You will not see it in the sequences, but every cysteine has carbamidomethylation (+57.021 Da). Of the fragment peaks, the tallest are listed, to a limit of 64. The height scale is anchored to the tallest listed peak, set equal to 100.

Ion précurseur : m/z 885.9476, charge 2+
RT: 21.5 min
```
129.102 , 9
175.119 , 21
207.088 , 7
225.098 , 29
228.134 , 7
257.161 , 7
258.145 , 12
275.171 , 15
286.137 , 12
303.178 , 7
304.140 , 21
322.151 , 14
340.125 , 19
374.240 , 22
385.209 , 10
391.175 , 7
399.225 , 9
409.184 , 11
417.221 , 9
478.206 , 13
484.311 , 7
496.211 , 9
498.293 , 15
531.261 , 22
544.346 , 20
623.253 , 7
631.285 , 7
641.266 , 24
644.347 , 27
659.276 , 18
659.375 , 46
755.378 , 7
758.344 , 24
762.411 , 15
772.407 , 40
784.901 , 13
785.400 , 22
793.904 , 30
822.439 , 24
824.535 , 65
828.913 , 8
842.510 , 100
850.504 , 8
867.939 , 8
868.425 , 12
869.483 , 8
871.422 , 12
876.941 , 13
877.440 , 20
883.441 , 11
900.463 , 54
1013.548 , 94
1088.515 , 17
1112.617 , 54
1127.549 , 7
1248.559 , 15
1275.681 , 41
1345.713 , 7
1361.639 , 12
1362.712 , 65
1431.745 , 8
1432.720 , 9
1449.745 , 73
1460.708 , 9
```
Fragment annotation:
- y1 +R, 175.119
- y2 +Q, 303.178
- y3 +N, 417.221
- y4 +N, 531.261
- y5 +L, 644.347
- y6 +Q, 772.407
- y7 +Q, 900.463
- y8 +L, 1013.548
- y9 +V, 1112.617
- y10 +Y, 1275.681
- y11 +S, 1362.712
- y12 +S, 1449.745
- y13++ +H, 793.904
- b3 +PSH, 322.151
- b4 +S, 409.184
- b5 +S, 496.211
- b6 +Y, 659.276
- b7 +V, 758.344
- b8 +L, 871.422
- b10 +QQ, 1127.549
- y6-NH3, 755.378
- y7-NH3, 883.441
- y12-H2O, 1431.745
- y12-NH3, 1432.720
- y13-H2O++, 784.901
- y14-NH3++, 828.913
- b3-H2O, 304.140
- b4-H2O, 391.175
- b5-H2O, 478.206
- b6-H2O, 641.266
- a6, 631.285
- precursor-H2O++, 876.941
- precursor-NH3++, 877.440
- int. SH-H2O, 207.088
- int. SH, 225.098
- int. LN, 228.134
- y13-H2O++ M+1, 785.400
Best match: PSHSSYVLQQLNNQR (0.98)
Modified residues: none | Molecular formula: C75H119N25O25 | Mass error: -0.1 ppm | From protein: Zinc finger and BTB domain-containing protein 1 (ZBTB1, Q9Y2K1) | Position in protein: 4-18 | Observed mass: 1769.881 Da

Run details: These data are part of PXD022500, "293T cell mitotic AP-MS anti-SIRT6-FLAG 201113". Source species: Homo sapiens. Sample details: strain: HEK293T; material: cells; treatment: paclitaxel (mitotic arrest); time: mitosis; medium: DMEM with 10% fetal bovine serum; extract: anti-FLAG immunoprecipitation, in-gel digest. The peptides result from digestion with trypsin. Setup: Q Exactive HF, HCD.